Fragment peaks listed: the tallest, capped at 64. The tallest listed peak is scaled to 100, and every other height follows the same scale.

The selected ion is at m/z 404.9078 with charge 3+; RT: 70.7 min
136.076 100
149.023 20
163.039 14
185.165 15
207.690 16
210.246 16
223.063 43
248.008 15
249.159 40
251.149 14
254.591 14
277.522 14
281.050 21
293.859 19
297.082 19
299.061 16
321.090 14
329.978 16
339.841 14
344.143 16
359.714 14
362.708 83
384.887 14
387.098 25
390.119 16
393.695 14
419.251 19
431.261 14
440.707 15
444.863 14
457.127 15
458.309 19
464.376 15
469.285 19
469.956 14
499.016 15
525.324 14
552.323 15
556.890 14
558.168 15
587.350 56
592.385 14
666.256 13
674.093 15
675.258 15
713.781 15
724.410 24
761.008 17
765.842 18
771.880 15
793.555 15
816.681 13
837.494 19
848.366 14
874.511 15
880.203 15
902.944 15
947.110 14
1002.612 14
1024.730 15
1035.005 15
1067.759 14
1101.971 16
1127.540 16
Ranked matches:
#1 YIVLHEAVLR 99%
PTMs: none; Chemical formula: C57H93N15O14; Calculated monoisotopic mass: 1211.7026 Da; Precursor mass error: -0.9 ppm; Bond coverage: 5 of 9; Species: Chlamydomonas reinhardtii; Measured neutral mass: 1211.702 Da; Order not shown by the fragments: I2-V3, A7-R10
What each peak is:
* 136.076 = imm. Y
* 249.159 = a2
* 362.708 = y6 2+
* 419.251 = y7 2+
* 458.309 = y4
* 525.324 = y9 2+
* 587.350 = y5
* 724.410 = y6
* 837.494 = y7

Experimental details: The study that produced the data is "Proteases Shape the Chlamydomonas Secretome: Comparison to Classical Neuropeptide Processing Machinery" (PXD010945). Biological source: Chlamydomonas reinhardtii. Conditions of this sample: material: soluble secretome of mating gametes; extract: SDS-PAGE gel slice, tryptic digest. Protease for the digest: trypsin. Spectra from Orbitrap Fusion.